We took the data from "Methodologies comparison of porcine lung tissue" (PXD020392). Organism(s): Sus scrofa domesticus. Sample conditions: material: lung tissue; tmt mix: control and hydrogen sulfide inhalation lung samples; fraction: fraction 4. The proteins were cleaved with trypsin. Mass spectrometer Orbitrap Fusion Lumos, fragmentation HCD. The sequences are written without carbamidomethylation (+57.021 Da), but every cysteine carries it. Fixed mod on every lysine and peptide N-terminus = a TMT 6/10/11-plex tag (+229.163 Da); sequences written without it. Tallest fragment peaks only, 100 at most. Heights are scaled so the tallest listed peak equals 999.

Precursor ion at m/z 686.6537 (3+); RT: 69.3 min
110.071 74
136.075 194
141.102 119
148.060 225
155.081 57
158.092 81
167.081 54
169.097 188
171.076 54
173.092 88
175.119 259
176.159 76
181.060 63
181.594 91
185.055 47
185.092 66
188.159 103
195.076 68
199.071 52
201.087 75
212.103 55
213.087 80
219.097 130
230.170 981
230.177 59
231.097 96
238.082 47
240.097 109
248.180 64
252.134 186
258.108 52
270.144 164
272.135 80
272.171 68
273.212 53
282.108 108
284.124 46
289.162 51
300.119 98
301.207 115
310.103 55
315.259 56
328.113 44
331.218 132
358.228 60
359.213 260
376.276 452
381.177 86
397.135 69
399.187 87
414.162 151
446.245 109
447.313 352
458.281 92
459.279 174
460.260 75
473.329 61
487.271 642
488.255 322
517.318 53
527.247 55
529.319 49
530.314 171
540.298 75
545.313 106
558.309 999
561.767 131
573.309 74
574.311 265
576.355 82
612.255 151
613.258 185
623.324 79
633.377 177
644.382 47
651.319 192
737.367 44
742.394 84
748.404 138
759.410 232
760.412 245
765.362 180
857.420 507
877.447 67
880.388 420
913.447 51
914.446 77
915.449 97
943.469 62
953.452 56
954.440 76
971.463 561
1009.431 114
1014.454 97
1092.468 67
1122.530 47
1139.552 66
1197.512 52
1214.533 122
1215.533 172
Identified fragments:
- 148.06: y1
- 219.10: y2
- 301.21: b1
- 358.23: b2
- 487.27: b3
- 558.31: b4
- 742.39: b6
- 857.42: b7
- 971.46: b8
- 1139.55: b10
- 201.09: y2-H2O
- 540.30: b4-H2O
- 953.45: b8-H2O
- 954.44: b8-NH3
- 1122.53: b10-NH3
- 273.21: a1
- 459.28: a3
- 530.31: a4
- 943.47: a8
- 240.10: int GEA-H2O
- 252.13: int PAT-H2O
- 258.11: int GEA
- 270.14: int PAT
- 282.11: int PSD-H2O
- 300.12: int PSD
- 399.19: int PATE
- 414.16: int PSDN
- 527.25: int PATEQ
- 230.17: whole tag
Proposed peptide: AGEAPSDNPAPATEQSSAE
ID confidence: 0.99
PTMs: only the fixed ones
Chemical formula: C81[13C]4H133N22[15N]O36
Calculated mass: 2056.9388 Da
Explained intensity: 43%
Measured neutral mass: 2056.939 Da
Residues whose order the peaks leave open: P5-S6, P9-A10, P11-S17
Probably mixed in: ESVVDYCNR (2+, m/z 685.83): y1 175.12, y2 289.16, b2 446.25, b3 545.31, y4 612.26, b4 644.38, b5 759.41